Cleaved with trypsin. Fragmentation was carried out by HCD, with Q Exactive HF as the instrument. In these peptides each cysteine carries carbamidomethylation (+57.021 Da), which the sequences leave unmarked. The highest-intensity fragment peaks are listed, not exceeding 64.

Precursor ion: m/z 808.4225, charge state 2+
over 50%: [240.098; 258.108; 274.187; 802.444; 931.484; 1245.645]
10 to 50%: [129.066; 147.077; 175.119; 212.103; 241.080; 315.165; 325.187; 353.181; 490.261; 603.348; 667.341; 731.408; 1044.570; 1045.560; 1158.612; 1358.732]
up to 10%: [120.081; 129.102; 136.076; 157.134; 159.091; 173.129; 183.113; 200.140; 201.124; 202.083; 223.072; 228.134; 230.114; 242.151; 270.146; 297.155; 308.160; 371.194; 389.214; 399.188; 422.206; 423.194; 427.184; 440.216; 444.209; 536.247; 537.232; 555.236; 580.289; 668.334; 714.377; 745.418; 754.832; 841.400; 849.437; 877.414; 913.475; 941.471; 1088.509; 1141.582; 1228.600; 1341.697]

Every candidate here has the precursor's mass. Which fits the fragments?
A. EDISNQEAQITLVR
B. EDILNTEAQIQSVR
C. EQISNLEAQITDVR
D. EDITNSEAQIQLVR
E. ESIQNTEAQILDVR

EQISNLEAQITDVR (C). Matches among the b and y ions: 2 for A, 2 for B, 14 for C, 2 for D and 5 for E.

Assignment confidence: near certain
Interpreted peaks: 175.12 -> y1, 274.19 -> y2, 389.21 -> y3, 490.26 -> y4, 603.35 -> y5, 731.41 -> y6, 802.44 -> y7, 931.48 -> y8, 1044.57 -> y9, 1158.61 -> y10, 1245.65 -> y11, 1358.73 -> y12, 258.11 -> b2, 371.19 -> b3, 714.38 -> y6-17, 913.48 -> y8-18, 1141.58 -> y10-17, 1341.70 -> y12-17, 240.10 -> b2-18, 241.08 -> b2-17, 353.18 -> b3-18, 440.22 -> b4-18, 555.24 -> b5-17, 667.34 -> b6-18, 668.33 -> b6-17, 230.11 -> a2, 173.13 -> internal IS-28, 183.11 -> internal IS-18, 200.14 -> internal NL-28, 201.12 -> internal IS, 202.08 -> internal SN, 228.13 -> internal NL, 242.15 -> internal QI, 297.16 -> internal ISN-18, 315.17 -> internal ISN, 444.21 -> internal SNLE